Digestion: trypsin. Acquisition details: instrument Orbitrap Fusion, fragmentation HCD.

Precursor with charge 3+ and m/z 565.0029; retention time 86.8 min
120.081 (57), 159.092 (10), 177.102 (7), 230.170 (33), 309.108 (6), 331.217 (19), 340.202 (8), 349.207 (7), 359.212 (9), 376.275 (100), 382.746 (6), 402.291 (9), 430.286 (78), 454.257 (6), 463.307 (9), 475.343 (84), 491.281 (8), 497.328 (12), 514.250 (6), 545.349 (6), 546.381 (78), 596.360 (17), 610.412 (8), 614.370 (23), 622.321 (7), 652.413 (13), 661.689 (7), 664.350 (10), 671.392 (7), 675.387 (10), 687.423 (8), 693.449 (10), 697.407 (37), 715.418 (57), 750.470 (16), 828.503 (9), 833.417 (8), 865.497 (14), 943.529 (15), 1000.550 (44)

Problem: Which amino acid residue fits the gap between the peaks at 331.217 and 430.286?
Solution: For a gap of 99.069, the match is valine (V), with residue mass 99.068.

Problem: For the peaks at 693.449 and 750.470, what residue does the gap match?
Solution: The gap amounts to 57.021; the matching residue is glycine (G) at residue mass 57.021.

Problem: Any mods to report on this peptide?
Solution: Yes. On the peptide: a TMT 6/10/11-plex tag on the N-terminus and a TMT 6/10/11-plex tag on K12.

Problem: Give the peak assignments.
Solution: [(120.081, "immonium F"), (230.170, "intact tag"), (331.217, "b1"), (376.275, "y1"), (402.291, "a2"), (430.286, "b2"), (475.343, "y2"), (514.250, "int. PSTLD"), (546.381, "y3"), (596.360, "b4-H2O"), (614.370, "b4"), (687.423, "a5"), (693.449, "y4"), (697.407, "b5-H2O"), (715.418, "b5"), (750.470, "y5"), (828.503, "b6"), (865.497, "y6"), (943.529, "b7"), (1000.550, "b8")]

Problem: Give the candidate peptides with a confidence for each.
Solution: [TMT6plex]-TVPSTLDGFAVK[TMT6plex]
Assignment confidence: confident, 99%

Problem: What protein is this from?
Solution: CG6459 protein (CG6459, A0APE4), residues 92 to 103; number of other genes with the same peptide: 1.